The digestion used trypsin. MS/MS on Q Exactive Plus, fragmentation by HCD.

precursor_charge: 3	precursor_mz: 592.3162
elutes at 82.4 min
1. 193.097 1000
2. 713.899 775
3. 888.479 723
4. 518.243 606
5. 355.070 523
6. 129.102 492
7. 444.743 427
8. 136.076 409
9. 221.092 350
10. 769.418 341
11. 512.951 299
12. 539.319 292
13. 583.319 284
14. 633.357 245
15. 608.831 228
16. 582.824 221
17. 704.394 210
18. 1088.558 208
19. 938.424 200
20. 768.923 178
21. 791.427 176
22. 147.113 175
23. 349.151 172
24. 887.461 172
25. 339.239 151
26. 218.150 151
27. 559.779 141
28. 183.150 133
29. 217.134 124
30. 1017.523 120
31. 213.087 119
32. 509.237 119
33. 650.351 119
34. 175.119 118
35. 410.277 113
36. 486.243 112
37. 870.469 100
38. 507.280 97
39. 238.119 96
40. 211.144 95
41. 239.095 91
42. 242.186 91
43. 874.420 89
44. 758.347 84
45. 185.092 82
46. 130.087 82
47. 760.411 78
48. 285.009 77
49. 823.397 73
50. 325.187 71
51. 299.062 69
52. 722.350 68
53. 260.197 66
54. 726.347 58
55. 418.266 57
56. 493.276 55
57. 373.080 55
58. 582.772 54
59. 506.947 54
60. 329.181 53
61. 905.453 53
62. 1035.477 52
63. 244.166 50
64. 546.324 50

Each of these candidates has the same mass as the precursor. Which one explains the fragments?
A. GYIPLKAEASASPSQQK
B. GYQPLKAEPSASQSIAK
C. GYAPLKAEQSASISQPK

GYQPLKAEPSASQSIAK, labeled B. Per candidate, the matched b and y ions number 2 for A, 16 for B and 3 for C.

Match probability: 0.99
Ion assignments:
y1-H2O 129.102
y1-NH3 130.087
imm. Y 136.076
y1 147.113
internal PL-CO 183.150
internal PS 185.092
a2 193.097
internal PL 211.144
y2 218.150
b2 221.092
internal LK 242.186
internal KAE 329.181
internal PLK 339.239
b3 349.151
internal PLKA 410.277
y4 418.266
y9²⁺ 444.743
internal PLKAE 539.319
y5 546.324
y12²⁺ 608.831
y6 633.357
y7 704.394
y14²⁺ 713.899
y15-H2O²⁺ 768.923
y15-NH3²⁺ 769.418
y8 791.427
y9-H2O 870.469
b8 887.461
y9 888.479
y10 1017.523
y11 1088.558
Probable co-eluting peptide: FPDTSM[Oxidation]EAIR [z=2] - y1 175.119, y6 722.350, y7 823.397, y8 938.424, y9 1035.477